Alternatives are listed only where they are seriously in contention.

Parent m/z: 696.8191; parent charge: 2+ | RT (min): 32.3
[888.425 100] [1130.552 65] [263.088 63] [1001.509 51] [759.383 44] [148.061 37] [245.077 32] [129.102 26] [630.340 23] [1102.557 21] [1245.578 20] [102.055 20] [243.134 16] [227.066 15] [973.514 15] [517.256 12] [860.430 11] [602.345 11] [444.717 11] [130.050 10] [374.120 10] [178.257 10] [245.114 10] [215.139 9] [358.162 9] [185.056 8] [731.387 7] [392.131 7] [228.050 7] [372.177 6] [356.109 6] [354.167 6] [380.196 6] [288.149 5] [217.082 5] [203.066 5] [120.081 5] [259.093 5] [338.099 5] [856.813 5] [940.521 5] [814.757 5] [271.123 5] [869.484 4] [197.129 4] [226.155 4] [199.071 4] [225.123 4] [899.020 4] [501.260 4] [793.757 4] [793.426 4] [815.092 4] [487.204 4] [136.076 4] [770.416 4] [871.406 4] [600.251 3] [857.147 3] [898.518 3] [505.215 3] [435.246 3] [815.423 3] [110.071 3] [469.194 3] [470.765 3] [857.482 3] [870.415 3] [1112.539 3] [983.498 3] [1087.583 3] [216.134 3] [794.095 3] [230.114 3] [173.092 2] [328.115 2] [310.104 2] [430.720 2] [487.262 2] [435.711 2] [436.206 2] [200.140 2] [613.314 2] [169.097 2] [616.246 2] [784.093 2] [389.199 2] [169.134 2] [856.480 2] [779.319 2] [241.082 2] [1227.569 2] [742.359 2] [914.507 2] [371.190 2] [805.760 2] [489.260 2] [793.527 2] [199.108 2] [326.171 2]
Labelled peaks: b(7) (888.425); b(9) (1130.552); y(2) (263.088); b(8) (1001.509); b(6) (759.383); y(1) (148.061); y(2)-H2O (245.077); b(5) (630.340); a(9) (1102.557); b(10) (1245.578); imm(E) (102.055); int LE (243.134); a(8) (973.514); b(4) (517.256); a(7) (860.430); a(5) (602.345); b(7)(2+) (444.717); y(1)-H2O (130.050); y(3)-H2O (374.120); int LE-CO (215.139); int LED (358.162); a(6) (731.387); y(3) (392.131); int LEE (372.177); int LEE-H2O (354.167); b(6)(2+) (380.196); b(2) (288.149); int EE (259.093); b(2)-NH3 (271.123); int LE-H2O (225.123); b(8)(2+) (501.260); y(4)-H2O (487.204); b(7)-NH3 (871.406); y(4) (505.215); b(7)-H2O (870.415); b(9)-H2O (1112.539); b(8)-H2O (983.498); int TQ (230.114); b(7)-H2O(2+) (435.711); b(7)-NH3(2+) (436.206); b(5)-NH3 (613.314); y(5)-H2O (616.246); b(3) (389.199); int EE-H2O (241.082); b(10)-H2O (1227.569); b(6)-NH3 (742.359); b(3)-H2O (371.190); a(4) (489.260)
Peptide call: MRTQLEELEDE (prob. 99%)
Modifications: none
Monoisotopic mass: 1391.6239 Da
Share of listed intensity explained: 75%
Backbone bonds with an ion: 9 of 10
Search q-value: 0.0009
Protein: Myosin-10 (MYH10, P35580)
Protein positions: 1544-1554
Observed mass: 1391.624 Da

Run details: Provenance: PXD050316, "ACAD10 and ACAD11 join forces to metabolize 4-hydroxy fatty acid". In terms of species, the sample is from Homo sapiens. Experimental condition: material: cell lysate affinity pull-down; extract: anti-HA pull-down. Proteins were proteolysed with Glu-C. Tandem mass spectra were obtained on Orbitrap Fusion Lumos by means of HCD fragmentation.